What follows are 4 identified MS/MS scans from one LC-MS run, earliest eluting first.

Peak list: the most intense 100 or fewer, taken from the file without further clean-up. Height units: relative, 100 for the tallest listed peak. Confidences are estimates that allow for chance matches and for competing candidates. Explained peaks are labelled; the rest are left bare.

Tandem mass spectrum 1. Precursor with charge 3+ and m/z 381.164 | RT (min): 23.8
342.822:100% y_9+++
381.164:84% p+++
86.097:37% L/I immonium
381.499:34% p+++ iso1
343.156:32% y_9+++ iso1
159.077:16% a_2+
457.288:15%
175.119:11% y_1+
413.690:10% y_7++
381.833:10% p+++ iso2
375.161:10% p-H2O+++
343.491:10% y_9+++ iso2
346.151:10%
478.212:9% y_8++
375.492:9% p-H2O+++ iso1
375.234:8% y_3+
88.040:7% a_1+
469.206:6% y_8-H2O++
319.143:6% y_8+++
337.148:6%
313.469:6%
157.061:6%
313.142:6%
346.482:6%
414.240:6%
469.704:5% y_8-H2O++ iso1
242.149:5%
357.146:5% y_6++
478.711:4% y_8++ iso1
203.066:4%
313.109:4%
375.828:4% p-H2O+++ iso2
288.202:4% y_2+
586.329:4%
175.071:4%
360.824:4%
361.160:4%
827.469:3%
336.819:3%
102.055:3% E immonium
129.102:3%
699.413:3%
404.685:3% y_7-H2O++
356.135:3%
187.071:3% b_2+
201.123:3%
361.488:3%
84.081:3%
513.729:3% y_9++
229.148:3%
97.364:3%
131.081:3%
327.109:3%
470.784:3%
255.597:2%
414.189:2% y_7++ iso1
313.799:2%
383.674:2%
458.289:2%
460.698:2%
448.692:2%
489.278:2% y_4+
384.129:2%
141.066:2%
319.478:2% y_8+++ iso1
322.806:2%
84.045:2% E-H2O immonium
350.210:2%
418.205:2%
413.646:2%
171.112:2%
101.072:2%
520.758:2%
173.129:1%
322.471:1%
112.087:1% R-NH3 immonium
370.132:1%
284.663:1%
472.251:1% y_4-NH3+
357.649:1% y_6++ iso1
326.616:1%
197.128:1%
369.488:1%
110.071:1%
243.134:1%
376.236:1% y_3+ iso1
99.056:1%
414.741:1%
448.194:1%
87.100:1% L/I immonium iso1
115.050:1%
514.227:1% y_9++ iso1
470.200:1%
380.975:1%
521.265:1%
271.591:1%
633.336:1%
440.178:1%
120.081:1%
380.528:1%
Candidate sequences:
1) DAEIGENSIR + a calcium ion in place of two protons (+37.947 Da) (site open) [90%]
Source protein: Elongation factor Tu (tuf1, A1B002); Protein's organism: Paracoccus denitrificans

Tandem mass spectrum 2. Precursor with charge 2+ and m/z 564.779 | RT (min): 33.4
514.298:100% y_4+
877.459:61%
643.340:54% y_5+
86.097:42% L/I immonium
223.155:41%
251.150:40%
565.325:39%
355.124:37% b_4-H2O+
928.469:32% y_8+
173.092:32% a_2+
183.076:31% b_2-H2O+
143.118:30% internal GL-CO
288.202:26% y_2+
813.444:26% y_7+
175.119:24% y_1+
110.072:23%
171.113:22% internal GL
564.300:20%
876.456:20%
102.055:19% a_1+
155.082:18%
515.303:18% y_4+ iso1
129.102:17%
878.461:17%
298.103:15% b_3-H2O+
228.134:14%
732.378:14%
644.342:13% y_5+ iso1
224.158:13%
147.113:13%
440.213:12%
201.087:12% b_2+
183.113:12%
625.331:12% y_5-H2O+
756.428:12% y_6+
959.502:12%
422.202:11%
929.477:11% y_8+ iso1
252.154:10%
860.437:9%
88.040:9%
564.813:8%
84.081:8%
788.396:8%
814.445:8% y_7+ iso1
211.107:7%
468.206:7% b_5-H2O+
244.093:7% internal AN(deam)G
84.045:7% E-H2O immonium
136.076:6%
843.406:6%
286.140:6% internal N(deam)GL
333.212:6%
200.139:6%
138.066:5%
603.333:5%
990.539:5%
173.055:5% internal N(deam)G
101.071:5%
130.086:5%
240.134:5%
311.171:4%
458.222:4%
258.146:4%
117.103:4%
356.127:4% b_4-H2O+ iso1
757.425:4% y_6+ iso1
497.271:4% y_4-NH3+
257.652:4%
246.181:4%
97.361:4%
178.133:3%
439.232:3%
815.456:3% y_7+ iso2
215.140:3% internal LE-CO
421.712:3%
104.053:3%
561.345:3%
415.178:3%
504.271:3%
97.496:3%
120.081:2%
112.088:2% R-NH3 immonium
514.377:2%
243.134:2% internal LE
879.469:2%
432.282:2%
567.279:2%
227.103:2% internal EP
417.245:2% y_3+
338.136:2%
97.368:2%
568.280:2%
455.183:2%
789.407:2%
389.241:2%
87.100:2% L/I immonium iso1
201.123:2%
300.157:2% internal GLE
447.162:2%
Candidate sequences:
1) EAN(deam)GLEPEIR [99%]
Source protein: Arginine--tRNA ligase (argS, A1B373); Protein's organism: Paracoccus denitrificans

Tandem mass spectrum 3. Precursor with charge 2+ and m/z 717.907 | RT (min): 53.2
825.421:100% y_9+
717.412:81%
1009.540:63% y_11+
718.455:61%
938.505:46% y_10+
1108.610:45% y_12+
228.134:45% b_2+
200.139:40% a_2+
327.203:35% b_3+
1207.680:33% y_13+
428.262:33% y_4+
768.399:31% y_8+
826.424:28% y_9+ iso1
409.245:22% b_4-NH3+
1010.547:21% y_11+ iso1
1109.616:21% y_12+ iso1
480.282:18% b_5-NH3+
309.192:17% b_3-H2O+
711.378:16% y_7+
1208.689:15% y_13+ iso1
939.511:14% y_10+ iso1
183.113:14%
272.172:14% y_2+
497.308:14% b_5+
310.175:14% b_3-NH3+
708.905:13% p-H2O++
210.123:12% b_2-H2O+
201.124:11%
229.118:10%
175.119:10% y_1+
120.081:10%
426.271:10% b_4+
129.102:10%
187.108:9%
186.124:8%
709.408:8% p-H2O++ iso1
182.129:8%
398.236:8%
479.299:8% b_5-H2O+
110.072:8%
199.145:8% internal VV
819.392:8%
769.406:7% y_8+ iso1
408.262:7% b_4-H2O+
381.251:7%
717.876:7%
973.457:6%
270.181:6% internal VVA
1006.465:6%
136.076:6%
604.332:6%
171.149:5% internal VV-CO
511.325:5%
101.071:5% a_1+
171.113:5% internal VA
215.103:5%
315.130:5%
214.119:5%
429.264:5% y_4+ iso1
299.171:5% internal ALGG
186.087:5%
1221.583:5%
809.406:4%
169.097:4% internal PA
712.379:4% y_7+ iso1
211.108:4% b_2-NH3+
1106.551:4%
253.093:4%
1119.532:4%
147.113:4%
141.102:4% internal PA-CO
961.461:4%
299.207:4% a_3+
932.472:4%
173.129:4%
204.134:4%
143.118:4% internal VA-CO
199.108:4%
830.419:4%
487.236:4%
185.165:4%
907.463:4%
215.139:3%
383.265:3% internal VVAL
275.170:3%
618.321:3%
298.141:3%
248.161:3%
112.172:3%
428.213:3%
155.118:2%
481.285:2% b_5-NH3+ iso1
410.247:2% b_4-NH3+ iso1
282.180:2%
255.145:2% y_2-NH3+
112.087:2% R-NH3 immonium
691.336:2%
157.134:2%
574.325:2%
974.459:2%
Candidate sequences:
1) QVVVALGGPAN(deam)GVPR [99%]
Source protein: Formate--tetrahydrofolate ligase (fhs1, A1B1M8); Protein's organism: Paracoccus denitrificans

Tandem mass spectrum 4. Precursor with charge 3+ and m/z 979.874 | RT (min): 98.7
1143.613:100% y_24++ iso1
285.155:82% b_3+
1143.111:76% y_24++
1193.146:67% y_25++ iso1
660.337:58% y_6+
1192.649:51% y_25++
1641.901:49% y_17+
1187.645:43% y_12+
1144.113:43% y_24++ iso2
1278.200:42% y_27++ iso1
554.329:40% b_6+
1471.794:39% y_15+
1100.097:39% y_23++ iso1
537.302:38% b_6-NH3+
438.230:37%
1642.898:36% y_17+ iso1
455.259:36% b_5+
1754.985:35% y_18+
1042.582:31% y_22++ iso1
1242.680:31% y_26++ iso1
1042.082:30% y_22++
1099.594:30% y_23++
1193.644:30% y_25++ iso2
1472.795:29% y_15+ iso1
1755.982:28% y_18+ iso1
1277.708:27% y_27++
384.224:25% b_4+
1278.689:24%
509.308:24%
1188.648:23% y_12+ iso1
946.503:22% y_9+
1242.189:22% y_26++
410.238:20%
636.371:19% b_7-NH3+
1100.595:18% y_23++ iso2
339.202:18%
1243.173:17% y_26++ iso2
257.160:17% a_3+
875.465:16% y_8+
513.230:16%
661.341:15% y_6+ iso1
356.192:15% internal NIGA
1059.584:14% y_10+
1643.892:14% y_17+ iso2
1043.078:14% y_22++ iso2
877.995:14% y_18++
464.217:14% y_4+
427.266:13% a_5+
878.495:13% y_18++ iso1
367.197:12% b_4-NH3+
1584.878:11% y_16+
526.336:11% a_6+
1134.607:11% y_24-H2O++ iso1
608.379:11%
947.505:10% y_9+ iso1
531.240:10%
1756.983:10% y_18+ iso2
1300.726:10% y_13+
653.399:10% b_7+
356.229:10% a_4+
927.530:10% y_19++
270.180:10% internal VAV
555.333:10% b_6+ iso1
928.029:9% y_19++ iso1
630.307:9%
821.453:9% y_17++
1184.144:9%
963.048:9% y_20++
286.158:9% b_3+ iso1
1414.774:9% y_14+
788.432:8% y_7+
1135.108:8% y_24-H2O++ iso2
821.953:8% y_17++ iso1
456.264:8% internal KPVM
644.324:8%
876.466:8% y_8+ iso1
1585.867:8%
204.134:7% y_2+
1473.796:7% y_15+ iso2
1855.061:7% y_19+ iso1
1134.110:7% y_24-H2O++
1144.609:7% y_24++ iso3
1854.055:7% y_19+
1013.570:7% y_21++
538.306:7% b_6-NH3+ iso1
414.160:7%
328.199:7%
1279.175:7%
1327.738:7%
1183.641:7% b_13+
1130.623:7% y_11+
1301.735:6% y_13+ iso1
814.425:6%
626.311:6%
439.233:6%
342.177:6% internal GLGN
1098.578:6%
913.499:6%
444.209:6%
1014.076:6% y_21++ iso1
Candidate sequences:
1) GNLVAVVSN(deam)GTAVLGLGNIGALASKPVMEGK [98%]
Source protein: Malate dehydrogenase (Oxaloacetate-decarboxylating) (NADP(+))., Phosphate acetyltransferase (Pden_2224, A1B472); Protein's organism: Paracoccus denitrificans

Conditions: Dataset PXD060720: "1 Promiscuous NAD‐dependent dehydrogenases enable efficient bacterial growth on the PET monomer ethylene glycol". The origin of the sample is Paracoccus denitrificans SD1. Experimental condition: material: cells. Enzyme used for proteolysis: trypsin. Setup: Orbitrap Exploris 480, HCD.